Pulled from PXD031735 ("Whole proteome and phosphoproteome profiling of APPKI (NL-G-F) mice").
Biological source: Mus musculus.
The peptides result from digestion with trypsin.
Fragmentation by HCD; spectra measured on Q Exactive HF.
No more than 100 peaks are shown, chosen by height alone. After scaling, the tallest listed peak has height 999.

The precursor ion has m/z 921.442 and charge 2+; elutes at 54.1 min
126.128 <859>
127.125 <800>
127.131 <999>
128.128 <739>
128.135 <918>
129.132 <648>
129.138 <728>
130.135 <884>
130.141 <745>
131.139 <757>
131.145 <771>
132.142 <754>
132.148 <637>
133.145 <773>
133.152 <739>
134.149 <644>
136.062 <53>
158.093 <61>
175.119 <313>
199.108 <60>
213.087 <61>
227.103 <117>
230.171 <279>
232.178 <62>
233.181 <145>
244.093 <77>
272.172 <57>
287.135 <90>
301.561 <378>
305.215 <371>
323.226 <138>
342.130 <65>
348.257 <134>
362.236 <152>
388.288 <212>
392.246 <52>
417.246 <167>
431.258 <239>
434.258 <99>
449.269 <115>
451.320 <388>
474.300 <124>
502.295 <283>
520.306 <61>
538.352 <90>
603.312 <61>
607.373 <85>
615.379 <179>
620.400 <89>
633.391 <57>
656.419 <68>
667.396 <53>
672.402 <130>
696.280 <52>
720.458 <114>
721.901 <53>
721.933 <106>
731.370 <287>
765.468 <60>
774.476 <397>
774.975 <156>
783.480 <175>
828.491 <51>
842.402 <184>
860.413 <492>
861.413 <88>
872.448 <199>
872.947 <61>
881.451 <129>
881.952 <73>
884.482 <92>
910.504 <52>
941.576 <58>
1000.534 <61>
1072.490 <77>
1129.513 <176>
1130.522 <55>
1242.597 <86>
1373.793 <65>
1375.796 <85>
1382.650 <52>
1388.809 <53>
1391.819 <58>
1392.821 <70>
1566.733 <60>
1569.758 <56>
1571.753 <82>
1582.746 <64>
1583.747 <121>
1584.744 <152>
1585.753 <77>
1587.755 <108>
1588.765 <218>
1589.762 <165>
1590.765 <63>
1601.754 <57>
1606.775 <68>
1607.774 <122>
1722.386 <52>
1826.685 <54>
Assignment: (+304.21)-GS(+79.97)ALGPDEAGGELER 90%
Calculated mass: 1840.8529 Da
Share of listed intensity explained: 72%
Backbone bonds with an ion: 9 of 14
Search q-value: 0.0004
Source protein: Liprin-alpha-3 (Ppfia3, P60469)
Protein positions: 16-30
Organism: Mus musculus
Precursor neutral mass: 1840.869 Da
Residues the ladder does not order: S2-A3, P6-D7, A9-G10, G11-E12, L13-E14
Peaks accounted for: 126.128 (tag reporter); 127.125 (tag reporter); 127.131 (tag reporter); 128.128 (tag reporter); 128.135 (tag reporter); 129.132 (tag reporter); 129.138 (tag reporter); 130.135 (tag reporter); 130.141 (tag reporter); 131.139 (tag reporter); 131.145 (tag reporter); 132.142 (tag reporter); 132.148 (tag reporter); 133.145 (tag reporter); 133.152 (tag reporter); 134.149 (tag reporter); 158.093 (y1-17); 175.119 (y1); 244.093 (internal GGE); 287.135 (y2-17); 305.215 (cleaved tag); 342.130 (internal PDE); 362.236 (b1); 417.246 (y3); 431.258 (b2-98); 502.295 (b3-98); 603.312 (y5); 615.379 (b4-98); 672.402 (b5-98); 731.370 (y7); 842.402 (y8-18); 860.413 (y8); 861.413 (y8 isotope); 872.448 (prec-98^2); 872.947 (prec-98^2 isotope); 884.482 (b7-98); 1072.490 (y10); 1129.513 (y11); 1130.522 (y11 isotope); 1242.597 (y12); 1382.650 (y14-98)